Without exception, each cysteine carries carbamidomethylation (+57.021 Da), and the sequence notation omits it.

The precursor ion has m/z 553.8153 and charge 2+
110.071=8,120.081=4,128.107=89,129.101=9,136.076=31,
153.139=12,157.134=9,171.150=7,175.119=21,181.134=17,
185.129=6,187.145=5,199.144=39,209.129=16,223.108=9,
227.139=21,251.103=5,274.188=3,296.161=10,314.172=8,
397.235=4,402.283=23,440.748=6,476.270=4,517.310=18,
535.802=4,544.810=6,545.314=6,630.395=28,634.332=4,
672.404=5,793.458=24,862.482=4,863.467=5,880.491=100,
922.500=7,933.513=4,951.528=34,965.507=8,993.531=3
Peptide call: (ac)-LASYLDKVR (80%); none of these (20%)
Measured neutral mass: 1105.616 Da
Fragment matches:
880.491  y7
128.107  a1
199.144  a2
951.528  y8
136.076  immonium Y
630.395  y5
793.458  y6
402.283  y3
227.139  b2
175.119  y1
517.310  y4
209.129  b2-H2O
296.161  b3-H2O
223.108  internal SY-CO
314.172  b3
545.314  p-H2O++ 13C
544.810  p-H2O++
440.748  y7++
863.467  y7-NH3
251.103  internal SY
397.235  y6++
933.513  y8-H2O
862.482  y7-H2O
476.270  y8++
274.188  y2

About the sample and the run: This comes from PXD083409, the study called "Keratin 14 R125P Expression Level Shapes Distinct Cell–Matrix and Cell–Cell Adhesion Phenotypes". The sample comes from Homo sapiens. The sample: material: integrin adhesion complexes from keratinocytes; time: 72 h culture; extract: DTBP-crosslinked integrin adhesion complex isolation, in-gel trypsin digestion. The digesting enzyme was trypsin. The measurements were made on Q Exactive HF.